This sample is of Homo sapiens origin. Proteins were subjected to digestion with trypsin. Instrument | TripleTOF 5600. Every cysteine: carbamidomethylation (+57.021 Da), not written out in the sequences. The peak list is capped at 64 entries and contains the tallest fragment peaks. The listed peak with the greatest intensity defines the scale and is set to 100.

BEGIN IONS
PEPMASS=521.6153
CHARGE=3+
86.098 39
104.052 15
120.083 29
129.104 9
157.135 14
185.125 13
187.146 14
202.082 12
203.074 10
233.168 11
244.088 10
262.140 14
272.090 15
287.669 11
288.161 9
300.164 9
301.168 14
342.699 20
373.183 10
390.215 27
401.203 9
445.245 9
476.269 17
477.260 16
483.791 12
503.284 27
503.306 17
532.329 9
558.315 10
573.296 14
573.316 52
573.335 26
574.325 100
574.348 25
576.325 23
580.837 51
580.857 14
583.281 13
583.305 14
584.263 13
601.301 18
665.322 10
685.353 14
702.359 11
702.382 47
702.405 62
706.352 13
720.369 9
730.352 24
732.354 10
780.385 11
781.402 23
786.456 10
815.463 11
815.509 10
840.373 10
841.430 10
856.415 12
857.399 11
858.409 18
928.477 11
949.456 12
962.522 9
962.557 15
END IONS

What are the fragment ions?
574.325 y5, 702.382 y6, 86.098 imm L/I, 120.083 imm F, 503.284 y4, 390.215 y3, 730.352 b8-H2O, 342.699 y6-H2O++, 601.301 b7, 962.557 y8, 573.296 a7, 685.353 y6-NH3, 584.263 b7-NH3, 583.281 b7-H2O, 202.082 b2, 287.669 y5++, 815.463 y7, 373.183 y3-NH3, 558.315 y10-NH3++

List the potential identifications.
NSAASGLFIQAIQSR, near certain, 99%

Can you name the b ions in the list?
b2 and b7.

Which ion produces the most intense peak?
Ion y5 is the peak at m/z 574.325: the last 5 residues (AIQSR), charge 1+.

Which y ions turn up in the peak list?
y3, y4, y5, y6, y7 and y8.

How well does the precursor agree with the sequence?
Against the calculated m/z of 521.6144, the error is +1.8 ppm.